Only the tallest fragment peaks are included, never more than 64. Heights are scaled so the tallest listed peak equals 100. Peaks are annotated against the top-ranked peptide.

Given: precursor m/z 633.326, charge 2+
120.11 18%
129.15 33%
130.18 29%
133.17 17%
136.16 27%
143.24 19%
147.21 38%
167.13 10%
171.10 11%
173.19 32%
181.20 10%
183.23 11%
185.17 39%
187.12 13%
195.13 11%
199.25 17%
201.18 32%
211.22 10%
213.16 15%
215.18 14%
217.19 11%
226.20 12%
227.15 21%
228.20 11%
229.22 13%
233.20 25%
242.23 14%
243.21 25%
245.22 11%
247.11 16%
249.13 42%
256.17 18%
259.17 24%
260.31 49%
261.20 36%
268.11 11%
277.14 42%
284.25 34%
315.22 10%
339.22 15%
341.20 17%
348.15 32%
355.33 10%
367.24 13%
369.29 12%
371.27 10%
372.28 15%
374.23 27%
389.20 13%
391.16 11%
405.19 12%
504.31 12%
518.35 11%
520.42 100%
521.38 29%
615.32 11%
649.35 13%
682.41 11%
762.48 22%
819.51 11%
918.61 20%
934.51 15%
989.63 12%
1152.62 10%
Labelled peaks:
520.42: y4
260.31: y2
249.13: a2
277.14: b2
147.21: y1
129.15: y1-H2O
348.15: b3
521.38: y4 isotope
136.16: imm. Y
243.21: y2-NH3
259.17: b2-H2O
762.48: y6
918.61: y8
120.11: a1
242.23: y2-H2O
649.35: y5
989.63: y9
405.19: b4
504.31: b5
Sequences that fit:
1. M(+15.99)EAGVLEPYLK	confident, 99%
Elemental formula: C57H92N12O18S
Backbone bonds with an ion: 8 of 10
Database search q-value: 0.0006
Source protein: Protein disulfide-isomerase (LOC409911, A0A7M7TFL1)
Protein positions: 342-352
Precursor neutral mass: 1264.637 Da
Termini: one end was not made by the enzyme
Order taken from the database: M1-E2, P8-Y9

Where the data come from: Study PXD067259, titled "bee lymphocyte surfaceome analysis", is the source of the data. The sample is from Apis mellifera. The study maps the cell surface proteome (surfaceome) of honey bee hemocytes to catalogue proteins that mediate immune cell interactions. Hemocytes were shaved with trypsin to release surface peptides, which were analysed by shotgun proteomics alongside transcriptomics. Recorded for this sample: material: hemocytes; extract: cell-surface tryptic shaving peptides. Proteins were subjected to digestion with trypsin. The spectra come from Orbitrap Exploris 240, and fragmentation was by HCD. Fragments were measured at unit resolution, so match them within 0.5 m/z.